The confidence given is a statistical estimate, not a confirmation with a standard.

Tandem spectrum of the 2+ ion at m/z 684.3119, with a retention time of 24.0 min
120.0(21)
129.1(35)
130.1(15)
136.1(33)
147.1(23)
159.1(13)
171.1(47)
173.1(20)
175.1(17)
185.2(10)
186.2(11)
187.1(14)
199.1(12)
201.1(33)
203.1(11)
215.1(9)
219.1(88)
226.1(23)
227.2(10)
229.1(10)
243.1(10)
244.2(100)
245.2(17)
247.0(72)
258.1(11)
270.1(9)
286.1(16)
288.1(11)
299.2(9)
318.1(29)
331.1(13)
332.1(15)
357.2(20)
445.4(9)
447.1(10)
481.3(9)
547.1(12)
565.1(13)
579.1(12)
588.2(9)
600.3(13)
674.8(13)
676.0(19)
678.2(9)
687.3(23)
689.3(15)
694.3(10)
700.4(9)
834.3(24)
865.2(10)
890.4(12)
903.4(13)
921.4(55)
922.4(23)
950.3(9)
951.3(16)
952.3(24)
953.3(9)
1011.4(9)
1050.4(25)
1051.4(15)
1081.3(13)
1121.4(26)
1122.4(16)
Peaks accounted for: 147.1 [y1 +K]; 244.2 [y2 +P]; 357.2 [y3 +I]; 600.3 [y5 +NE]; 687.3 [y6 +S]; 834.3 [y7 +F]; 921.4 [y8 +S]; 1050.4 [y9 +E]; 1121.4 [y10 +A]; 247.0 [b2 +DM]; 318.1 [b3 +A]; 447.1 [b4 +E]; 1011.4 [b9]; 129.1 [y1-H2O]; 226.1 [y2-H2O]; 903.4 [y8-H2O]; 229.1 [b2-H2O]; 865.2 [b8-NH3]; 219.1 [a2]; 120.0 [imm. F]; 922.4 [y8+i]; 1051.4 [y9+i]; 1122.4 [y10+i]
Top candidate: DMAESFSNEIPK
Certainty: 0.99
Mods: none; Molecular formula: C58H90N14O22S; Theoretical neutral mass: 1366.6075 Da; Error: +1.3 ppm; Precursor neutral mass: 1366.609 Da

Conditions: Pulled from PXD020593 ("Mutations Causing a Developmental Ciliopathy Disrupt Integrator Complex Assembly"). The study covers Drosophila melanogaster and Homo sapiens. Conditions of this sample: strain: S2. Digest: trypsin. Spectra from Orbitrap Fusion. Fragments were measured at unit resolution, so match them within 0.5 m/z.